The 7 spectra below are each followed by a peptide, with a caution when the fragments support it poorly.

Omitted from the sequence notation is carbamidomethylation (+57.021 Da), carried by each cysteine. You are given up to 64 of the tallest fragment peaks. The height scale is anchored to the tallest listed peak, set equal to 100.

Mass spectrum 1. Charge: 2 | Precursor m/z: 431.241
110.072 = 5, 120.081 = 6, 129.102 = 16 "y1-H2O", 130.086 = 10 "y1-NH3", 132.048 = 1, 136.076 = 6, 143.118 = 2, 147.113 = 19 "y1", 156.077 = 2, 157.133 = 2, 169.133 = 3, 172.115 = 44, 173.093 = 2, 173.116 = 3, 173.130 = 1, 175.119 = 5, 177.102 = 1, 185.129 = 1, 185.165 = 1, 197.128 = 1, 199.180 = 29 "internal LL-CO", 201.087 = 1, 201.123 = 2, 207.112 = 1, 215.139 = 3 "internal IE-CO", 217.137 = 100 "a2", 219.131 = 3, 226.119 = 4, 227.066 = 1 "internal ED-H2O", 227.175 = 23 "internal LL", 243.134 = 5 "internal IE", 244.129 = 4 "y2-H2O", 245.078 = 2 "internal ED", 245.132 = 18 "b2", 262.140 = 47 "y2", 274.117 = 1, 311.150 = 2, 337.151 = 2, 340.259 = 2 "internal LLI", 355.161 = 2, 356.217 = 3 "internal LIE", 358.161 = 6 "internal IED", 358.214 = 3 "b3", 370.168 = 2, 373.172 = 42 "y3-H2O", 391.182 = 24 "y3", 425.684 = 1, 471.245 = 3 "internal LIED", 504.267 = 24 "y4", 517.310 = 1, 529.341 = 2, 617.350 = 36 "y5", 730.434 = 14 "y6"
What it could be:
1) MLLIEDK [95%]
Observed mass: 860.467 Da

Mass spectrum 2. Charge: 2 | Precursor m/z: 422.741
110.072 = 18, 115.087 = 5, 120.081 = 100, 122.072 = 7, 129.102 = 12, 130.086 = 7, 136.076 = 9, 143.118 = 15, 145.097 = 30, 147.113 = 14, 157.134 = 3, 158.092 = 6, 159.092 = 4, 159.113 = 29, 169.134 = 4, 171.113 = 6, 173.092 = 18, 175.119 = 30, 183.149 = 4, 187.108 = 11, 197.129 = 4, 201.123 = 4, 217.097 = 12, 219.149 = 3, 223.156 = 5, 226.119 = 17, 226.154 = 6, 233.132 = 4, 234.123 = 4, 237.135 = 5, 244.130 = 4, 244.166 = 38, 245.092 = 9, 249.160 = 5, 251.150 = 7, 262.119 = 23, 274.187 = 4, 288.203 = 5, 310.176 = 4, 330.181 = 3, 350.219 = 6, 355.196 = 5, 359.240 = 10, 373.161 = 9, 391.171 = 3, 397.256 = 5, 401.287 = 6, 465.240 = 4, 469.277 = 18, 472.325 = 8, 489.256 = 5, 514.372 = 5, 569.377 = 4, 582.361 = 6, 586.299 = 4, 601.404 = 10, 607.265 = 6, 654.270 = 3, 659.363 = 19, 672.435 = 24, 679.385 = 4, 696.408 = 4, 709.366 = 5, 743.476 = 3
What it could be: none found
Observed mass: 843.467 Da

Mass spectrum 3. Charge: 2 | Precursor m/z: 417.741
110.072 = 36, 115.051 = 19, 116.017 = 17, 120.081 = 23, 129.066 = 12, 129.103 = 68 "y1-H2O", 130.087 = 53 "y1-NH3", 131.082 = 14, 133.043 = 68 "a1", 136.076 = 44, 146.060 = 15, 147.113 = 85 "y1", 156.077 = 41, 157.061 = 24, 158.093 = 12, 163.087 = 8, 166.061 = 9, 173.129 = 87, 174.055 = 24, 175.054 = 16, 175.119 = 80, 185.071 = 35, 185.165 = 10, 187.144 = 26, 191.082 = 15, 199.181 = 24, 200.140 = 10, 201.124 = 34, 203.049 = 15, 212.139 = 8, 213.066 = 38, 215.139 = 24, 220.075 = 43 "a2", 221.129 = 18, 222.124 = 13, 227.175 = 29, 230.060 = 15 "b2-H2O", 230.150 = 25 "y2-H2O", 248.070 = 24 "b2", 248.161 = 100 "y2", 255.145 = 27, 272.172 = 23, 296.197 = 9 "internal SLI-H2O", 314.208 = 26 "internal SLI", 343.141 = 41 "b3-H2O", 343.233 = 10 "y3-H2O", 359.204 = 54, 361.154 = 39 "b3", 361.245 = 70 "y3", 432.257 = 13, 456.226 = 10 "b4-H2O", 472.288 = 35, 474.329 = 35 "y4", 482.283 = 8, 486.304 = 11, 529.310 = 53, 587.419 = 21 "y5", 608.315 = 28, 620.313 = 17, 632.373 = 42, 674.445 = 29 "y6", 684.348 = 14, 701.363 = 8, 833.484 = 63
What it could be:
1) CSLILTK [95%]
Observed mass: 833.467 Da

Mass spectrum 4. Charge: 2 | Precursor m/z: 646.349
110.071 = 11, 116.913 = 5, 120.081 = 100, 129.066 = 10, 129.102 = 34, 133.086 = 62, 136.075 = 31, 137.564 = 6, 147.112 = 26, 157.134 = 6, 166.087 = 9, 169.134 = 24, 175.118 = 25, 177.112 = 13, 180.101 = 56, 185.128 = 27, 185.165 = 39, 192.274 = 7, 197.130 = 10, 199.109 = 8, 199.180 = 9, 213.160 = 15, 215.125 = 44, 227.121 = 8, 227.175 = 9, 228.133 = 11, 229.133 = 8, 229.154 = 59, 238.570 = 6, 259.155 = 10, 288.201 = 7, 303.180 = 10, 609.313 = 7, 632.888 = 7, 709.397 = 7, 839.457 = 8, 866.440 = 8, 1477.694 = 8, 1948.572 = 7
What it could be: not identified
Observed mass: 1290.683 Da

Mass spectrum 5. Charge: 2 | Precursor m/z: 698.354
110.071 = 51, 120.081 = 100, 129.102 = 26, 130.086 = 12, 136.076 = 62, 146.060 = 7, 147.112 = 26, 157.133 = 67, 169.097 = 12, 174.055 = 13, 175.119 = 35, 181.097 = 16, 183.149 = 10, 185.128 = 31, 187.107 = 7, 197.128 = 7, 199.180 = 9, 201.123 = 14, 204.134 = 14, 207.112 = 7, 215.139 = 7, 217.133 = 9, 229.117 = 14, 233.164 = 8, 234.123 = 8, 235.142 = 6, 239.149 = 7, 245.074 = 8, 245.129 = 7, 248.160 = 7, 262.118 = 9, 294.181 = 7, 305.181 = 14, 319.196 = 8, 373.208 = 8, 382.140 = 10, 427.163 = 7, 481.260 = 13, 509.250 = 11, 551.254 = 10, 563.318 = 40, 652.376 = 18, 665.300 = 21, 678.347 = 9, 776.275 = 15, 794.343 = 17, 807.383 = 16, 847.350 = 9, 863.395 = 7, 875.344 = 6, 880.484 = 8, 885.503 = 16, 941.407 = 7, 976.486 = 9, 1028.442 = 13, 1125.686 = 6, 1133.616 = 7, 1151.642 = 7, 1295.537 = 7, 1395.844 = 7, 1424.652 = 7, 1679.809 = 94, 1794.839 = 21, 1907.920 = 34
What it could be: unidentified
Observed mass: 1394.693 Da

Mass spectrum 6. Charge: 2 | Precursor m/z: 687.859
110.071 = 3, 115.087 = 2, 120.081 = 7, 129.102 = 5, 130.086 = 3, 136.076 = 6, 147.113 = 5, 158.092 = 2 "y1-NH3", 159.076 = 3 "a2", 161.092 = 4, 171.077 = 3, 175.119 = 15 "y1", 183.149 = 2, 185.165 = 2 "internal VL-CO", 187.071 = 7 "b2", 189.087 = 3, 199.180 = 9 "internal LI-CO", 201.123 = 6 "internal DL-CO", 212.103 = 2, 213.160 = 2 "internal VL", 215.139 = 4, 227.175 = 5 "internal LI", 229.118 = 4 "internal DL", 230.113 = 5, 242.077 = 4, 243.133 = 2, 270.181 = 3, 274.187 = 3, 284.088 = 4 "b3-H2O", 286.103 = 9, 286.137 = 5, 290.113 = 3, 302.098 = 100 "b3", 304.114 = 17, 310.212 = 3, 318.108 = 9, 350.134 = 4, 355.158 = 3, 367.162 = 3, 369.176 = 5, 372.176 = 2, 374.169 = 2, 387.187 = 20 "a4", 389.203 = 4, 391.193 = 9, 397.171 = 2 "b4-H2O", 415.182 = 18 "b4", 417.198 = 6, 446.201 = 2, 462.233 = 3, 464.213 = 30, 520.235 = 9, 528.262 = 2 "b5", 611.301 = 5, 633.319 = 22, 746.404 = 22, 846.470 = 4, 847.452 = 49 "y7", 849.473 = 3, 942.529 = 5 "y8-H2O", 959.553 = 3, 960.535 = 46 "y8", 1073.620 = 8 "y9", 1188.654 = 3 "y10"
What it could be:
1) DADLICVLDKGR [55%]
2) another sequence or form [45%]
Observed mass: 1373.703 Da

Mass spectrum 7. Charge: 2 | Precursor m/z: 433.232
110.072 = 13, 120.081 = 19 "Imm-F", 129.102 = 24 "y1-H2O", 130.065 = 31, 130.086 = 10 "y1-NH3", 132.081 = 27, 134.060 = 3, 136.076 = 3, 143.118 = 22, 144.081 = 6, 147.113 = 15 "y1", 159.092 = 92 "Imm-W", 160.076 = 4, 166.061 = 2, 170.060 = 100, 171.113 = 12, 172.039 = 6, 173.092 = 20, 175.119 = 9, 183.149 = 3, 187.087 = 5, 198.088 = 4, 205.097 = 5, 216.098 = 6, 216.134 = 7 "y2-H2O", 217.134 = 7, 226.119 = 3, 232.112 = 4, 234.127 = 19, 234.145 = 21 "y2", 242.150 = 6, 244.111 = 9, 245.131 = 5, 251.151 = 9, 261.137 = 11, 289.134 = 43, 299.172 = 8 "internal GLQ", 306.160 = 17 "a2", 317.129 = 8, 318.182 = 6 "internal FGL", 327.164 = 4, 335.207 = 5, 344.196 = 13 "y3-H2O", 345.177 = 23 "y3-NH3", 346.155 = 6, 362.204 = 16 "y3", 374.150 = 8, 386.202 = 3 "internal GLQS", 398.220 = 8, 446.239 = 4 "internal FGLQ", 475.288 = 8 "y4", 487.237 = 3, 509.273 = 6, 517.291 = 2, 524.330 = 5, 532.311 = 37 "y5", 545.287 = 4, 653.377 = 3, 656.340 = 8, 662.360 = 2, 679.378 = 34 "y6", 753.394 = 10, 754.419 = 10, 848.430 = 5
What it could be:
1) WFGLQSK [98%]
Observed mass: 864.449 Da

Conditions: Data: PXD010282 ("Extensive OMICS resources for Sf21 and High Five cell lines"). Species in the dataset: Spodoptera frugiperda and Trichoplusia ni. The digest was prepared with trypsin. The software merged each recognised isotope cluster into one peak at charge 1.